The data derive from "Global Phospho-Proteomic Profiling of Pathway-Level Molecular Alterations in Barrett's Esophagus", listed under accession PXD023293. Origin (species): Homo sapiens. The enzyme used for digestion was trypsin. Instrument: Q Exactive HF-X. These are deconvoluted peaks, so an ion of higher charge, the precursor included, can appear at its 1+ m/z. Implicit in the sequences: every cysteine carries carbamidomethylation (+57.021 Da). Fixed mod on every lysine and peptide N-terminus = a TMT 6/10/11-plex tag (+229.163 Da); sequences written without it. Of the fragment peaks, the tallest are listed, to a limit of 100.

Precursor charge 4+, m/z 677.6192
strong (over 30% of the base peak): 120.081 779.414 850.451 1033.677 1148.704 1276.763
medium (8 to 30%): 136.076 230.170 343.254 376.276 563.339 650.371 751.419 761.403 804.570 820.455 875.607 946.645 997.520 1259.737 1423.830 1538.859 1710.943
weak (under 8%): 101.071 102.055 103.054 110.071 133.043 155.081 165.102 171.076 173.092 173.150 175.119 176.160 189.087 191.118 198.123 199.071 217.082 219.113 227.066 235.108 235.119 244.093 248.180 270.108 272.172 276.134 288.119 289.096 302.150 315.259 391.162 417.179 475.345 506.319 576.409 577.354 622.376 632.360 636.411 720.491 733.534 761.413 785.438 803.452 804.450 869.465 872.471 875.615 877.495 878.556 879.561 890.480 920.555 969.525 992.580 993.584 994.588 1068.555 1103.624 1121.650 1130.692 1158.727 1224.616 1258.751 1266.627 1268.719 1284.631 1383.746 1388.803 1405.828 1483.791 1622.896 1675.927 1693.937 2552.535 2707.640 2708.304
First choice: LYGSEAFATDFQDSAAAKK
Posterior probability: 0.99
Next best: -
Formula: C114[13C]12H194N25[15N]3O37 | Precursor mass error: +0.1 ppm | Matched intensity: 86% | Backbone bonds with an ion: 18 of 18 | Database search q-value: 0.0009 | Source protein: Alpha-1-antichymotrypsin (SERPINA3, P01011) | Species: Homo sapiens | Precursor neutral mass: 2706.448 Da | Residues the ladder does not order: none
Marked peaks: 101.071 Q immonium; 102.055 E immonium; 120.081 F immonium; 136.076 Y immonium; 155.081 int AT-18; 173.092 int AT; 189.087 int SE-28; 191.118 int AF-28; 199.071 int SE-18; 217.082 int SE; 219.113 int AF; 230.170 intact tag; 244.093 int QD; 270.108 int SEA-18; 276.134 int FQ; 288.119 int SEA; 315.259 a1; 343.254 b1; 376.276 y1; 391.162 int DFQ; 506.319 b2; 563.339 b3; 622.376 a4; 632.360 b4-18; 650.371 b4; 733.534 y2; 751.419 a5; 761.403 b5-18; 761.413 y10-17^2+; 779.414 b5; 804.570 y3; 820.455 y11^2+; 850.451 b6; 875.607 y4; 946.645 y5; 969.525 a7; 997.520 b7; 1033.677 y6; 1068.555 b8; 1130.692 y7-18; 1148.704 y7; 1258.751 y8-18; 1259.737 y8-17; 1266.627 b10-18; 1276.763 y8; 1284.631 b10; 1405.828 y9-18; 1423.830 y9; 1538.859 y10; 1710.943 y12